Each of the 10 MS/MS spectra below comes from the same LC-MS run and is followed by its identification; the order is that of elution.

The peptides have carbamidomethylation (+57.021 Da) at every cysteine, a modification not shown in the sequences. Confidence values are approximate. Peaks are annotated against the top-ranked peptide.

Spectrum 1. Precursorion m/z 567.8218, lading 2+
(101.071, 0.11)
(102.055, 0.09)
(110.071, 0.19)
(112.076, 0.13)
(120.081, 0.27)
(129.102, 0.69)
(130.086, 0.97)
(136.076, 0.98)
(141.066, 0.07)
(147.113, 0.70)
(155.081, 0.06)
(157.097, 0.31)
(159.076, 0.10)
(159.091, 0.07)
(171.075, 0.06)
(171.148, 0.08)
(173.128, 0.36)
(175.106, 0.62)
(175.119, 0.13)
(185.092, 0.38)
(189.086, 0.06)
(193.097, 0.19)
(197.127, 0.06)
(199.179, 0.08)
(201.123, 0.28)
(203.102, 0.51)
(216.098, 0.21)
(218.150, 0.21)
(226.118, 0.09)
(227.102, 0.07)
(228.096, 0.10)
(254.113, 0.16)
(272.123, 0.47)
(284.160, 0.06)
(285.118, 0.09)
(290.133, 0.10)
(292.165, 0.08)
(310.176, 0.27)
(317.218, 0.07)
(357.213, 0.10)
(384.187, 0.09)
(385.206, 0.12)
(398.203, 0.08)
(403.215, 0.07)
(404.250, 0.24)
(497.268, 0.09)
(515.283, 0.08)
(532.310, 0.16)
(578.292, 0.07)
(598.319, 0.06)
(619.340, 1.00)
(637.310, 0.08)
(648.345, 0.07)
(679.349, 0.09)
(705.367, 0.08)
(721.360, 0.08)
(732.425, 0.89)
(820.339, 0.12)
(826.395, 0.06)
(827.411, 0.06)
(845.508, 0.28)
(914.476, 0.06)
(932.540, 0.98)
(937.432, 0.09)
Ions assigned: y1+ +K 147.11, y8+ 845.51, y9+ +S 932.54, b2+ +TT 203.10, b3+ +S 290.13, y1-H2O+ 129.10, y1-NH3+ 130.09, b2-H2O+ 185.09, b3-H2O+ 272.12, a2+ 175.11, imm. E 102.06
Sequence: TTSAKTGEIVK [90%]
Elemental formula: C48H87N13O18; Precursor mass error: -0.1 ppm; Protein match: Scavenger receptor class A member 3 (Scara3, Q8C850)

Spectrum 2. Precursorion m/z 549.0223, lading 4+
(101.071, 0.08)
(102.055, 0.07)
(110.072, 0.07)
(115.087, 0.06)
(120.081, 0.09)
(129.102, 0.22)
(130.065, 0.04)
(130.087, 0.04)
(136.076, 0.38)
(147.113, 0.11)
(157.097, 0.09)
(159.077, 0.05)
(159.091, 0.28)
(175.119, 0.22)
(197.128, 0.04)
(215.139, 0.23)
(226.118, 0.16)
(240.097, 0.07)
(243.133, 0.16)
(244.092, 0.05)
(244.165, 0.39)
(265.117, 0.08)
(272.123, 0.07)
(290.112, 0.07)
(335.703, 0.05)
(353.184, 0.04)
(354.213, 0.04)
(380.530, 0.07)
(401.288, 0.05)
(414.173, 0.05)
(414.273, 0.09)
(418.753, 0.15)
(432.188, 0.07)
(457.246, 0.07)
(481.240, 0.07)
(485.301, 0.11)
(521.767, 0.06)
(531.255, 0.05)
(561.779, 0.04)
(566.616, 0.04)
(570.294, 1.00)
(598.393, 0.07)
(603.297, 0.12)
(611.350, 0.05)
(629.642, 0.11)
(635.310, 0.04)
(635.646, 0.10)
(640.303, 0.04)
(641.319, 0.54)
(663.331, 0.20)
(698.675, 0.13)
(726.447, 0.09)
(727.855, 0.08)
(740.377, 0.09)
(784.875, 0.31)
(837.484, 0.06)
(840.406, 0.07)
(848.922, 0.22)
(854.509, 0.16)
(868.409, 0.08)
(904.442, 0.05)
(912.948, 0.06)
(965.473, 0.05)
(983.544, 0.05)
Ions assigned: y1+ +R 175.12, y5++ 335.70, y7++ +QD 457.25, y8++ +E 521.77, y9++ +P 570.29, y9+++ 380.53, y10++ +W 663.33, y11++ +E 727.86, y12++ +N 784.88, y13++ +K 848.92, y14++ +Q 912.95, y15+++ +P 641.32, y15++++ 481.24, y17+++ +GD 698.68, b2+ +VG 157.10, b3+ +D 272.12, b8+ 868.41, y9-NH3++ 561.78, y14-NH3++ 904.44, a2+ 129.10, internal PQ 226.12, internal NE 244.09, internal PQK 354.21, imm. Q 101.07, imm. E 102.06, imm. W 159.09
Sequence: VGDPQKNEWPEQDRLPER [99%]
Elemental formula: C94H145N29O32; Precursor mass error: -0.4 ppm; Protein match: UbiA prenyltransferase domain-containing protein 1 (Ubiad1, Q9DC60)

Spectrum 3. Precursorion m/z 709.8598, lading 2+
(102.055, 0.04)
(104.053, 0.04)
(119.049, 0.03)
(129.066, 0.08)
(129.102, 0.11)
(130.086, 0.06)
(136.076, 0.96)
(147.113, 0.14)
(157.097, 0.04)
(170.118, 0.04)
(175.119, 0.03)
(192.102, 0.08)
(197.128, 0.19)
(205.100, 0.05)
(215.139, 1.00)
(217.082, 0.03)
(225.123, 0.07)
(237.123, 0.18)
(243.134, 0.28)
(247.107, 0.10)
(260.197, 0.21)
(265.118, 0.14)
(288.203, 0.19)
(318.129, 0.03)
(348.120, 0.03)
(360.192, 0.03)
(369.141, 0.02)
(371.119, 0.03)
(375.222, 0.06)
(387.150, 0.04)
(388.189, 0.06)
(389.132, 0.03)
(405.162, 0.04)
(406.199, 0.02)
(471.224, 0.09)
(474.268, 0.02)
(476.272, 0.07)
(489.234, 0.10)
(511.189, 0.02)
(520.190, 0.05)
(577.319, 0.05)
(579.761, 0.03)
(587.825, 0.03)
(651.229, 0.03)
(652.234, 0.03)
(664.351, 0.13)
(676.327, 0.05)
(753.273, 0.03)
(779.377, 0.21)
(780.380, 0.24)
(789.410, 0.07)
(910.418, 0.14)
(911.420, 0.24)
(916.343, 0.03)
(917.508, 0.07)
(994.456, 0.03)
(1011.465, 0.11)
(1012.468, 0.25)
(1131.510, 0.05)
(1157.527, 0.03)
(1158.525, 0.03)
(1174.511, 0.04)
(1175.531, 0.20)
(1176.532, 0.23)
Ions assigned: y1+ +R 175.12, y2+ +L 288.20, y4+ +AD 474.27, y6+ +SD 676.33, y7+ +L 789.41, y8+ +K 917.51, y11++ +SGI 587.83, b4+ 389.13, b11+ 1131.51, b4-H2O+ 371.12, a2+ 217.08, imm. E 102.06
Sequence: DESGIKLSDADLR [90%]
Elemental formula: C58H99N17O24; Precursor mass error: +0.1 ppm; Protein match: Cytochrome P450 4B1 (Cyp4b1, Q64462)
Likely co-fragmented peptide: EIYTMDSTTDIK (2+, m/z 708.83): y1+ 147.11, b2+ 243.13, y2+ 260.20, y3+ 375.22, b3+ 406.20, y4+ 476.27, y5+ 577.32, y6+ 664.35, y7+ 779.38, y8+ 910.42, y9+ 1011.47

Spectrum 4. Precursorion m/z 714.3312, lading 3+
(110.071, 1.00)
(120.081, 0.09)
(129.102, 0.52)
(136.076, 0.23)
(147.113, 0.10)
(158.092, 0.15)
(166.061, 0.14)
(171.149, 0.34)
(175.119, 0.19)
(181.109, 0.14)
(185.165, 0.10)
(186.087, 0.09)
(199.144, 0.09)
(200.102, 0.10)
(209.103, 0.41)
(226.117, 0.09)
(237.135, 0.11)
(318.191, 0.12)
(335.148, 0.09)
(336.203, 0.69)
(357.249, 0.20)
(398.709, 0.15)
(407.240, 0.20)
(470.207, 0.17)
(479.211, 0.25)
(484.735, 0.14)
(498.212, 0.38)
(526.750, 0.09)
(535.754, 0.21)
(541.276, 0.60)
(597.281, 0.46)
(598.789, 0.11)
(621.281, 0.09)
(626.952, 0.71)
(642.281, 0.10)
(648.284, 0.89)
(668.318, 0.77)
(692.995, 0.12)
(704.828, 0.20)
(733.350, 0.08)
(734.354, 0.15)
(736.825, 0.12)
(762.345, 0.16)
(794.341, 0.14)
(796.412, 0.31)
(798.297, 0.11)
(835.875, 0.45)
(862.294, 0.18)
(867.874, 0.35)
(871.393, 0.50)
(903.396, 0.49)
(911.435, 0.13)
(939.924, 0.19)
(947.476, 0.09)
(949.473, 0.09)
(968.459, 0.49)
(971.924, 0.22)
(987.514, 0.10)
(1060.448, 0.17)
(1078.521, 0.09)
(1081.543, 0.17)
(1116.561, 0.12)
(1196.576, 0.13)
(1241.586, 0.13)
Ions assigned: y1+ +R 175.12, y2+ +C 335.15, y3+ +Y 498.21, y4+ +V 597.28, y5+ +A 668.32, y6+ +K 796.41, y6++ 398.71, y7+ +D 911.44, y8+ +G 968.46, y8++ 484.74, y9+ +L 1081.54, y9++ 541.28, y10+ +D 1196.58, y10++ 598.79, y12++ +M(+15.99)E 736.83, y13++ +D 794.34, y14++ +F 867.87, y15++ +A 903.40, y16++ +H 971.92, y16+++ 648.28, b2+ +VV 199.14, b3+ +H 336.20, b4+ +A 407.24, b9+ 1060.45, y1-NH3+ 158.09, y12-CH4SO++ 704.83, y13-CH4SO++ 762.35, y14-CH4SO++ 835.88, y15-CH4SO++ 871.39, y16-CH4SO++ 939.92, b3-H2O+ 318.19, a2+ 171.15, prec-CH4SO+++ 693.00, internal HA-CO 181.11, internal HA 209.10, internal VH 237.14, imm. H 110.07, imm. F 120.08, imm. Y 136.08
Sequence: VVHAFDM(+15.99)EDLGDKAVYCR [99%]
Elemental formula: C92H141N25O30S2; Precursor mass error: +0.0 ppm; Protein match: CDGSH iron-sulfur domain-containing protein 1 (Cisd1, Q91WS0)

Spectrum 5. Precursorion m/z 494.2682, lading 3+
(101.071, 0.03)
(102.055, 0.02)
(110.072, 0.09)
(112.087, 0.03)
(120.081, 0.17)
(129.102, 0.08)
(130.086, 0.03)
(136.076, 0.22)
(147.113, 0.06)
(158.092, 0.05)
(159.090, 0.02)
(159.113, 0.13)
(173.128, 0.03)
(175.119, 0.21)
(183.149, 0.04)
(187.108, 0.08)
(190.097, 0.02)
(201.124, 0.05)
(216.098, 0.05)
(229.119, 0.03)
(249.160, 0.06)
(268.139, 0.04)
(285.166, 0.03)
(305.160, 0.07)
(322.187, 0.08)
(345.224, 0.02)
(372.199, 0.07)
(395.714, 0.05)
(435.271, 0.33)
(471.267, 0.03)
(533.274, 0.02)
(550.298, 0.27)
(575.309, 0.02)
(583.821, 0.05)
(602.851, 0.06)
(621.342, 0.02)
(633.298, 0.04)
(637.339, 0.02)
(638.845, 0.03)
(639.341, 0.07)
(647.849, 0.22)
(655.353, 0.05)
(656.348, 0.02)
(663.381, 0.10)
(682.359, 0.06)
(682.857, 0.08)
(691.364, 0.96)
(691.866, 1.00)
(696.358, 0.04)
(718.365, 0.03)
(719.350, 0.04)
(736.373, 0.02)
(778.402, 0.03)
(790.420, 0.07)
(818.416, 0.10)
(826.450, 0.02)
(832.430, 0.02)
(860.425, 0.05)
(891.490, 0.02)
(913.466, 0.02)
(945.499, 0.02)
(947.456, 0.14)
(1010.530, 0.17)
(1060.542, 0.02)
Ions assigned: y1+ +R 175.12, y2+ +F 322.19, y3+ +L 435.27, y4+ +D 550.30, y5+ +L 663.38, y6+ +Y 826.45, y8+ +PS 1010.53, y9++ +R 583.82, y10++ +Q 647.85, y11++ +S 691.36, b2+ +VS 187.11, b4+ +QR 471.27, b6+ +PS 655.35, b7+ +Y 818.42, y1-NH3+ 158.09, y2-NH3+ 305.16, y4-NH3+ 533.27, y9-NH3++ 575.31, y10-H2O++ 638.85, y10-NH3++ 639.34, y11-H2O++ 682.36, y11-NH3++ 682.86, b6-H2O+ 637.34, a2+ 159.11, a7+ 790.42, internal LD-CO 201.12, internal SQ 216.10, internal LD 229.12, internal QR 285.17, internal SQR 372.20, imm. Q 101.07, imm. R-NH3 112.09, imm. F 120.08, imm. Y 136.08, y11++ isotope 691.87
Sequence: VSQRPSYLDLFR [99%]
Elemental formula: C67H105N19O19; Precursor mass error: -0.4 ppm; Protein match: Solute carrier family 22 member 7 (Slc22a7, Q91WU2)

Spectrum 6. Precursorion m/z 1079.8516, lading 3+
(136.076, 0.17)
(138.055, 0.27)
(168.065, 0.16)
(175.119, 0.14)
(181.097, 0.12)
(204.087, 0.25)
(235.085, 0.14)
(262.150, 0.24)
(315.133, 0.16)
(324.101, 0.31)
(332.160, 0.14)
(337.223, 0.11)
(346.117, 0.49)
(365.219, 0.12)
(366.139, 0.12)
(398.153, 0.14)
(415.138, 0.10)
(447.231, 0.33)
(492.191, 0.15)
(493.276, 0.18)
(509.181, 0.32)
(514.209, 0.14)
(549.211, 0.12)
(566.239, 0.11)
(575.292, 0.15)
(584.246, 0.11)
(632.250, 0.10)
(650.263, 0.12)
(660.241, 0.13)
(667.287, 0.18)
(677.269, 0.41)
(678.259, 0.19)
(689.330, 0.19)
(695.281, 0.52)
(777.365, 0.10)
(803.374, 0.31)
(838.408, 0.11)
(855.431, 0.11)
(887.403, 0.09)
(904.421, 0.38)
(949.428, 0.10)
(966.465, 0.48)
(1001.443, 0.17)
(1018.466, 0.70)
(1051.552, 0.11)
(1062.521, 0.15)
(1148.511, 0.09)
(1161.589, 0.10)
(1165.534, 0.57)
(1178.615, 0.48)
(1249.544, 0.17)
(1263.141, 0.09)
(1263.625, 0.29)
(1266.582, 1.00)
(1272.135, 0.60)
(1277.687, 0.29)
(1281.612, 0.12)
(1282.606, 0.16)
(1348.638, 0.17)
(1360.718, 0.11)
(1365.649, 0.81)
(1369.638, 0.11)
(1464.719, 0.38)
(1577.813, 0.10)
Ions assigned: y1+ +R 175.12, y2+ +S 262.15, y4+ +GQ 447.23, y5+ +Q 575.29, y6+ +N 689.33, y7+ +N 803.37, y8+ +T 904.42, y9+ +N 1018.47, y10+ +F 1165.53, y11+ +T 1266.58, y12+ +V 1365.65, y13+ +V 1464.72, y14+ +L 1577.81, y24++ 1272.14, b2+ +YC 324.10, b4+ +GQ 509.18, b6+ +SV 695.28, y8-NH3+ 887.40, y9-NH3+ 1001.44, y10-NH3+ 1148.51, y11-NH3+ 1249.54, y24-NH3++ 1263.63, b6-H2O+ 677.27, b6-NH3+ 678.26, a6+ 667.29, internal CGQ 346.12, internal PGPI 365.22, internal PGPIQ 493.28, imm. Y 136.08
Sequence: YCGQSVPGPIQSGSNQLVVTFNTNNQGQSR [99%]
Elemental formula: C135H213N43O48S; Precursor mass error: +1.9 ppm; Protein match: Cubilin (Cubn, Q9JLB4)

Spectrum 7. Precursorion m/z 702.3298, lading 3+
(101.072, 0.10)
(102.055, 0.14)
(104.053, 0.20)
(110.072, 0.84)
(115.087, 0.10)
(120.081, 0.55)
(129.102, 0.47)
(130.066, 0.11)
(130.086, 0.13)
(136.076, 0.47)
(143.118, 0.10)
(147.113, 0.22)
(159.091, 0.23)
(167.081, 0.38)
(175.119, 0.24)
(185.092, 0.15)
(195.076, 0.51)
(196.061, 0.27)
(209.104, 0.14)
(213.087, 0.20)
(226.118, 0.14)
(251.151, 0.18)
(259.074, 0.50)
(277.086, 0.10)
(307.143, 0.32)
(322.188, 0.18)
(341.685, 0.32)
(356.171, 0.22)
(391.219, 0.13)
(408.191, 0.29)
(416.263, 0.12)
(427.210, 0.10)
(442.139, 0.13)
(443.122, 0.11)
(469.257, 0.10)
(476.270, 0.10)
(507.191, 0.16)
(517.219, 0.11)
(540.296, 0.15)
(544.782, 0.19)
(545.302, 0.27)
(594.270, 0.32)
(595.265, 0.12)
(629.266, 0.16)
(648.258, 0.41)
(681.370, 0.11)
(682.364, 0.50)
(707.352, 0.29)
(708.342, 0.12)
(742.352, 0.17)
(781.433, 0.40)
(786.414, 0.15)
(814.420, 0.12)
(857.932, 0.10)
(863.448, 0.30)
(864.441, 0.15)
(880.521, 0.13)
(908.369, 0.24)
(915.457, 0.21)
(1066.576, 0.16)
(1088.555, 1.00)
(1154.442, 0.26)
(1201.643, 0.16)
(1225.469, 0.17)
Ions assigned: y1+ +R 175.12, y3+ +IQ 416.26, y4+ +E 545.30, y5+ +H 682.36, y5++ 341.69, y6+ +V 781.43, y6++ 391.22, y8++ +AV 476.27, y9+ +D 1066.58, b4+ 517.22, b5+ +M 648.26, b7+ +PY 908.37, b9+ +MD 1154.44, b10+ +A 1225.47, internal PYMD 507.19, imm. Q 101.07, imm. E 102.06, imm. M 104.05, imm. H 110.07, imm. Y 136.08
Sequence: DRMNMPYMDAVVHEIQR [99%]
Elemental formula: C88H141N27O27S3; Precursor mass error: +1.1 ppm; Protein match: Cytochrome P450 2E1 (Cyp2e1, Q05421)

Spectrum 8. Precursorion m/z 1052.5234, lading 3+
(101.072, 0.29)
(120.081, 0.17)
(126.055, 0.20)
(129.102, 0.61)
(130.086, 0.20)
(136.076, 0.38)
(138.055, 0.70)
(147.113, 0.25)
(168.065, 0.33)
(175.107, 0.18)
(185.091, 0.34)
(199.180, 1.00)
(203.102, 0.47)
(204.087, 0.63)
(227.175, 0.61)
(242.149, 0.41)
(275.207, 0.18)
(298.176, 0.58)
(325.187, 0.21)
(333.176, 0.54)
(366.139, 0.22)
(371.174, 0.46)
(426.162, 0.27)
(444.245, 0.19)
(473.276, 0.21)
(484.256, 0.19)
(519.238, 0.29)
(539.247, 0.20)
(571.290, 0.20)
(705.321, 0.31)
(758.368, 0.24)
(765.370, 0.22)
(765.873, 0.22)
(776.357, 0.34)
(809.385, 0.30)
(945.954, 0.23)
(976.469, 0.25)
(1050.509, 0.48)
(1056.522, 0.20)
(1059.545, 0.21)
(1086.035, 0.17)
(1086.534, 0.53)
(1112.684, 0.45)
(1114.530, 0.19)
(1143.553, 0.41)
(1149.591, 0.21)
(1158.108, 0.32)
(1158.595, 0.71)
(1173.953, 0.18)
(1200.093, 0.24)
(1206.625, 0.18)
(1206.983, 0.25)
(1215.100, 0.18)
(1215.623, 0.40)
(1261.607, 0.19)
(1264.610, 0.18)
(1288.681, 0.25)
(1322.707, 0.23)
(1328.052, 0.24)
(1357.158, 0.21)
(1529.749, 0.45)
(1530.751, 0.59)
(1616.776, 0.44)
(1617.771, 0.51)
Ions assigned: y1+ +K 147.11, y3+ +GE 333.18, y5+ +AD 519.24, y6+ +W 705.32, y7+ +A 776.36, y9+ +SI 976.47, y14+ 1529.75, y14++ 765.37, y15+ +S 1616.78, y19++ 1050.51, y20++ +A 1086.04, b2+ +TT 203.10, b4+ +IQ 444.25, b7+ +GQE 758.37, b10+ +INA 1056.52, y1-H2O+ 129.10, y1-NH3+ 130.09, b2-H2O+ 185.09, b3-H2O+ 298.18, a2+ 175.11, internal PIC 371.17, internal PICI 484.26, internal PICIS 571.29, imm. Q 101.07, imm. F 120.08, y14++ isotope 765.87, y14+ isotope 1530.75, y15+ isotope 1617.77
Sequence: TTIQGQEINAPICISPTAFHSIAWADGEK [90%]
Elemental formula: C139H215N37O45S; Precursor mass error: +2.9 ppm; Protein match: 2-Hydroxyacid oxidase 2 (Hao2, Q9NYQ2)

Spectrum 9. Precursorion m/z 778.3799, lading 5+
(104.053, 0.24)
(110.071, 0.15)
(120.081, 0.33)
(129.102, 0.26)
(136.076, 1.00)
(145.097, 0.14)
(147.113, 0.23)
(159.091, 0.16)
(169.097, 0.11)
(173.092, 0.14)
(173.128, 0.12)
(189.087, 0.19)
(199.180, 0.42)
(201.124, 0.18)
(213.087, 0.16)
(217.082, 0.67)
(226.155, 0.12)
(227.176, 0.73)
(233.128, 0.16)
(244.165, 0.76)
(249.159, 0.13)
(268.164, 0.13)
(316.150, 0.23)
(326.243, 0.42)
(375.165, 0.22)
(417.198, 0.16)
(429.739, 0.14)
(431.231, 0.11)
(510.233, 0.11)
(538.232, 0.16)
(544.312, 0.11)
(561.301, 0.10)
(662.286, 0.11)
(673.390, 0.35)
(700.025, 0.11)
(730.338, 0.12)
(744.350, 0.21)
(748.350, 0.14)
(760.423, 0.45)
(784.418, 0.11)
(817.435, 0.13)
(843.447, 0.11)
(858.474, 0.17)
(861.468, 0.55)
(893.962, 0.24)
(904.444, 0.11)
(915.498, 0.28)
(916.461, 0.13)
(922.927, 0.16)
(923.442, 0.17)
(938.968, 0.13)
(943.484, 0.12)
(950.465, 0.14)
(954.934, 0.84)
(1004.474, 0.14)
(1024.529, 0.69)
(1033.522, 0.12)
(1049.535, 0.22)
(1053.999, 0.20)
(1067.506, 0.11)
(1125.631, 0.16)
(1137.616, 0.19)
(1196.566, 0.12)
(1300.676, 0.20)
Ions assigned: y1+ +K 147.11, y4+ +DWL 561.30, y7+ +PSL 858.47, y7++ 429.74, y8+ +G 915.50, y10+ +PL 1125.63, y16++ 893.96, y17++ +V 943.48, y19++ +PD 1049.54, y19+++ 700.03, b2+ +AT 173.09, y1-H2O+ 129.10, a2+ 145.10, internal PLG 268.16, internal SLD 316.15, internal PYN 375.17, internal PYNY 538.23, internal PSHPQD 662.29, imm. M 104.05, imm. H 110.07, imm. Y 136.08, imm. W 159.09
Sequence: ATPYNYPVPVRDDGNMPDVPSHPQDPLGPSLDWLK [90%]
Elemental formula: C175H259N45O54S; Precursor mass error: +0.2 ppm; Protein match: NADH dehydrogenase [ubiquinone] 1 alpha subcomplex subunit 3 (Ndufa3, Q9CQ91)

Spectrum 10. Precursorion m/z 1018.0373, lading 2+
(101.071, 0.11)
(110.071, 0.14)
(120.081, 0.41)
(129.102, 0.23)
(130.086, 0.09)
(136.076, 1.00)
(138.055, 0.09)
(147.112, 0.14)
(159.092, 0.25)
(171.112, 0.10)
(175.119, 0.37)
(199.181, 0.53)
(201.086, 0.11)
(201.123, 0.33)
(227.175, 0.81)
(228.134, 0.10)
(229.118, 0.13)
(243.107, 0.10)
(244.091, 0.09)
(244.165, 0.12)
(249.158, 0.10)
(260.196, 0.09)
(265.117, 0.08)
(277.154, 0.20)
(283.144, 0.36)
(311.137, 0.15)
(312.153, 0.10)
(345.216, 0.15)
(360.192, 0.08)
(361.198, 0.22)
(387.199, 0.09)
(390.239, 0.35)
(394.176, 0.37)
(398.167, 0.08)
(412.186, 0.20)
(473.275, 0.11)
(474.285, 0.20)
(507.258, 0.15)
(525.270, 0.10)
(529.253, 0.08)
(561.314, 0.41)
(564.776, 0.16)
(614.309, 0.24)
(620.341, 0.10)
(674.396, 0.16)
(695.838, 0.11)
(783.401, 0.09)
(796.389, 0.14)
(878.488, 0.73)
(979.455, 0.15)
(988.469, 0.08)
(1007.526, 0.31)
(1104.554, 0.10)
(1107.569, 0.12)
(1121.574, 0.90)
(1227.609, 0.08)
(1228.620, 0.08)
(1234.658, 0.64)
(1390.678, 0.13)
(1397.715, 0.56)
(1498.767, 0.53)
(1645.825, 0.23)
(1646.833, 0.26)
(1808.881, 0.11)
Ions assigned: y1+ +R 175.12, y2+ +W 361.20, y3+ +L 474.29, y4+ +S 561.31, y5+ +L 674.40, y7+ +GF 878.49, y8+ +E 1007.53, y9+ +N 1121.57, y10+ +L 1234.66, y11+ +Y 1397.72, y12+ +T 1498.77, y13+ +F 1645.83, b2+ +LL 227.18, b3+ +Y 390.24, y9-NH3+ 1104.55, b5-H2O+ 620.34, b6-H2O+ 783.40, a2+ 199.18, internal LS 201.12, internal LN 228.13, internal NE 244.09, internal LY-CO 249.16, internal TY 265.12, internal LY 277.15, internal YF-CO 283.14, internal YF 311.14, internal SLW 387.20, internal YFT-H2O 394.18, internal YFT 412.19, internal LYFT 525.27, imm. F 120.08, imm. Y 136.08, imm. W 159.09, y13+ isotope 1646.83
Sequence: LLYFTYLNEGFLSLWR [99%]
Elemental formula: C101H143N21O24; Precursor mass error: -0.7 ppm; Protein match: Mitochondrial coenzyme A transporter SLC25A42 (Slc25a42, Q8R0Y8)

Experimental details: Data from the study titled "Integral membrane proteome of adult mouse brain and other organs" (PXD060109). Species of origin: Mus musculus. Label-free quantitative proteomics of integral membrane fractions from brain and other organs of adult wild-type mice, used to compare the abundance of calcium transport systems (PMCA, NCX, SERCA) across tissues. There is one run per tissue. Recorded for this sample: genotype: wild type; material: kidney; extract: integral membrane fraction (carbonate-extracted); time: adult. Cleaved with trypsin.